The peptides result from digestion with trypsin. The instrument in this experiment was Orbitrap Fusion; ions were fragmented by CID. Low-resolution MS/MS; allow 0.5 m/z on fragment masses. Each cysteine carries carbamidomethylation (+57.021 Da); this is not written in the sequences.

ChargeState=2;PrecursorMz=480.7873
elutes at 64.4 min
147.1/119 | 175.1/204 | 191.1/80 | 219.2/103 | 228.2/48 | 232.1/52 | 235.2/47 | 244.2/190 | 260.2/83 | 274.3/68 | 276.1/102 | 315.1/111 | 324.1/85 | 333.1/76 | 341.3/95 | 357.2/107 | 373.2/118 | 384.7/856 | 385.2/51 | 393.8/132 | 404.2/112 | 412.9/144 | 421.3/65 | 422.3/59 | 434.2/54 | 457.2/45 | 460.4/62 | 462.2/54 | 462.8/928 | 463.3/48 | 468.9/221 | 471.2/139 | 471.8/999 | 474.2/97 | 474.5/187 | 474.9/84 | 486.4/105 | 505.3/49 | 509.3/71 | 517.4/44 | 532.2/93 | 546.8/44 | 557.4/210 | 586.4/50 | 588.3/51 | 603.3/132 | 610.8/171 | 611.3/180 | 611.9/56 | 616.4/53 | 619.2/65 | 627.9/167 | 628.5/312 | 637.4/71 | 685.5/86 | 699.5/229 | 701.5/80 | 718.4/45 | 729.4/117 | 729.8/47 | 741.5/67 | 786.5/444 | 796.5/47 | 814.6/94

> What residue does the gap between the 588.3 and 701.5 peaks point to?
Measured gap 113.2 versus residue mass 113.1: a match to leucine or isoleucine (L/I).

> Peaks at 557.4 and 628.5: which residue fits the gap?
The observed gap, 71.1, agrees with the residue mass of alanine (A), 71.0.

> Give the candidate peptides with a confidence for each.
1. SSSAAALLLK - 99%

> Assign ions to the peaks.
260.2 (y2), 373.2 (y3), 486.4 (y4), 557.4 (y5), 628.5 (y6), 699.5 (y7), 786.5 (y8), 393.8 (y8 2+), 175.1 (b2), 333.1 (b4), 404.2 (b5), 588.3 (b7), 701.5 (b8), 814.6 (b9), 384.7 (y8-H2O 2+), 244.2 (b3-H2O), 315.1 (b4-H2O), 457.2 (b6-H2O), 796.5 (b9-H2O), 147.1 (y1 or a2), 471.8 (parent-H2O 2+)

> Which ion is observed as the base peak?
At m/z 471.8 the ion is parent-H2O 2+, which denotes the whole peptide after loss of water.

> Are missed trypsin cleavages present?
It has none.

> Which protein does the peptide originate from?
Major facilitator superfamily (MFS) profile domain-containing protein (AB1Y20_023661, A0AB34JEH1), residues 377 to 386.

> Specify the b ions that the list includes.
b2, b4, b5, b7, b8 and b9.